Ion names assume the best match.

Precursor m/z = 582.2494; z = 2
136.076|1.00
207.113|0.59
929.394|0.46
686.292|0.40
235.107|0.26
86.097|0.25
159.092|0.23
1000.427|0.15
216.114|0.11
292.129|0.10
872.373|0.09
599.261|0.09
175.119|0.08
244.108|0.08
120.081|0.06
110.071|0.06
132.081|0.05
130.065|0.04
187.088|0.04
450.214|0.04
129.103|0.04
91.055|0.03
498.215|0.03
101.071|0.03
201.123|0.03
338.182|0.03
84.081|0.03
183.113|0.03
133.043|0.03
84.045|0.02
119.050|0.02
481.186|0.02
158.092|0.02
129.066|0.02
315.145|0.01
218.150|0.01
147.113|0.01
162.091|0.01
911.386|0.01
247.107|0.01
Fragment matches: 175.119 y(1), 338.182 y(2), 498.215 y(3), 599.261 y(4), 686.292 y(5), 872.373 y(6), 929.394 y(7), 1000.427 y(8), 235.107 b(2), 292.129 b(3), 158.092 y(1)-NH3, 481.186 y(3)-NH3, 911.386 y(7)-H2O, 207.113 a(2), 101.071 AG-CO internal, 129.066 AG internal, 216.114 GW-CO internal, 244.108 GW internal, 315.145 AGW internal, 133.043 immonium C(cam), 136.076 immonium Y, 159.092 immonium W
Candidates, best first:
1. YAGWSTC[Carbamidomethyl]YR | almost certain
Chemical formula: C52H70N14O15S
Calculated mass: 1162.4866 Da
Precursor mass error: -2.0 ppm
Intensity explained: 83%
Backbone bonds with an ion: 8 of 8

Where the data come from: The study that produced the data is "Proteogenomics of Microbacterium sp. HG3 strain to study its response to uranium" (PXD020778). Sample origin: Microbacterium sp. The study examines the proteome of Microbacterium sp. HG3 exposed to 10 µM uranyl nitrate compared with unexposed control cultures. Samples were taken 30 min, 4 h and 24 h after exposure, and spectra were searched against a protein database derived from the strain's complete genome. Recorded for this sample: strain: HG3. Protease for the digest: trypsin. Instrument for these spectra: Q Exactive HF.